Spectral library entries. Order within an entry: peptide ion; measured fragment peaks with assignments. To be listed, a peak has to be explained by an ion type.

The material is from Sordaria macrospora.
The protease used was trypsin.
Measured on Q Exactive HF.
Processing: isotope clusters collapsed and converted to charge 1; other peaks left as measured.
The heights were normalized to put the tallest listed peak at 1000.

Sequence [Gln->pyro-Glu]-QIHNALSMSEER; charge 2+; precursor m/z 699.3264
110.072 (635)(imm H) 157.134 (198)(int AL-CO) 158.092 (41)(y1-NH3) 175.119 (393)(y1)
185.129 (124)(int AL) 189.088 (40)(int SE-CO) 197.129 (51)(a2) 201.124 (69)(int LS)
217.082 (96)(int SE) 252.110 (134)(int HN) 254.150 (39)(int ALS-H2O) 272.161 (40)(int ALS)
287.135 (40)(y2-NH3) 304.163 (302)(y2) 323.144 (44)(int HNA) 334.188 (262)(a3)
362.183 (694)(b3) 431.204 (99)(b8-NH3++) 448.230 (167)(a4) 476.226 (594)(b4)
519.272 (72)(a5) 520.237 (163)(y4) 547.262 (690)(b5) 651.277 (212)(y5)
660.345 (171)(b6) 729.373 (49)(b7-H2O) 738.310 (807)(y6) 851.394 (609)(y7)
922.432 (575)(y8) 1036.475 (744)(y9) 1173.534 (403)(y10) 1397.647 (1000)(p)
Posterior probability: 0.99

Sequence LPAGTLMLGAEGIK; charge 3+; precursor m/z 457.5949
102.055 (54)(imm E) 104.054 (339)(imm M) 129.103 (120)(y1-H2O) 130.087 (75)(y1-NH3)
147.113 (195)(y1) 183.149 (70)(a2) 226.119 (95)(int PAG) 258.109 (61)(int GAE)
260.197 (72)(y2) 282.145 (462)(int EGI-H2O) 300.154 (184)(int EGI) 315.130 (159)(int GAEG)
317.219 (254)(y3) 327.167 (129)(int PAGT) 343.201 (79)(int AGTL) 412.257 (94)(a5)
422.241 (281)(b5-H2O) 440.252 (270)(b5) 446.261 (132)(y4) 517.300 (133)(y5)
535.325 (160)(b6-H2O) 571.292 (121)(int PAGTLM) 574.321 (1000)(y6) 656.385 (58)(a7)
666.365 (83)(b7-H2O) 684.375 (120)(b7) 687.406 (459)(y7)
Posterior probability: 0.99

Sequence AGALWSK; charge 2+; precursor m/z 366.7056
84.081 (160)(imm K-NH3) 86.097 (1000)(imm L/I) 101.072 (680)(a2) 129.066 (557)(b2)
129.103 (316)(y1-H2O) 130.087 (107)(y1-NH3) 147.113 (346)(y1) 159.092 (388)(imm W)
200.103 (309)(b3) 216.135 (79)(y2-H2O) 234.145 (500)(y2) 242.151 (103)(int GAL)
420.225 (544)(y3) 533.309 (241)(y4) 604.348 (163)(y5) 661.367 (404)(y6)
Posterior probability: 0.99

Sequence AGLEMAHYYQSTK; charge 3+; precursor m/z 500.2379
110.072 (634)(imm H) 129.066 (338)(b2) 129.103 (696)(y1-H2O) 130.087 (321)(y1-NH3)
136.076 (671)(imm Y) 147.113 (601)(y1) 230.150 (241)(y2-H2O) 248.160 (224)(y2)
335.193 (408)(y3) 463.722 (891)(y7++) 626.319 (590)(y5) 629.279 (506)(y10++)
789.378 (967)(y6) 926.441 (752)(y7) 997.474 (377)(y8) 1128.511 (845)(y9)
1239.547 (1000)(y10-H2O) 1427.673 (859)(y12)
Posterior probability: 0.99

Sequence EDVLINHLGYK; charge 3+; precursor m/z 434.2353
102.056 (204)(a1) 110.072 (157)(imm H) 129.103 (417)(y1-H2O) 130.087 (308)(y1-NH3)
136.076 (200)(imm Y) 143.118 (80)(int LG-CO) 147.113 (451)(y1) 171.113 (780)(int LG)
185.165 (303)(int VL-CO) 187.108 (232)(int DV-CO) 199.181 (690)(int LI-CO) 213.160 (149)(int VL)
215.104 (82)(int DV) 217.082 (183)(a2) 227.067 (270)(b2-H2O) 227.176 (169)(int LI)
228.135 (97)(int IN) 245.078 (207)(b2) 252.110 (316)(int NH) 310.177 (105)(y2)
326.137 (136)(b3-H2O) 365.194 (282)(int INH) 366.196 (848)(y6++) 422.215 (119)(int NHLG)
478.279 (96)(int LINH) 480.283 (500)(y4) 617.342 (608)(y5) 714.357 (368)(y6-NH3)
731.386 (996)(y6) 827.444 (341)(y7-NH3) 844.469 (1000)(y7) 957.553 (529)(y8)
Posterior probability: 0.99

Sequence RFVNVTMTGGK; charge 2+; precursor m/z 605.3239
84.082 (506)(imm K-NH3) 104.053 (203)(imm M) 129.103 (1000)(y1-H2O) 130.087 (389)(y1-NH3)
147.113 (703)(y1) 186.124 (203)(y2-H2O) 201.124 (95)(int VT) 204.135 (580)(y2)
216.098 (365)(int TGG) 261.156 (824)(y3) 362.204 (681)(y4) 493.244 (205)(y5)
517.289 (195)(b4) 594.293 (192)(y6) 596.321 (295)(p-H2O++) 616.359 (323)(b5)
699.394 (377)(b6-H2O) 700.385 (97)(b6-NH3) 717.407 (428)(b6) 820.452 (284)(a7)
848.447 (404)(b7) 921.497 (173)(a8) 949.491 (276)(b8) 1006.518 (261)(b9)
1035.535 (115)(y10-H2O) 1063.536 (318)(b10)
Posterior probability: 0.99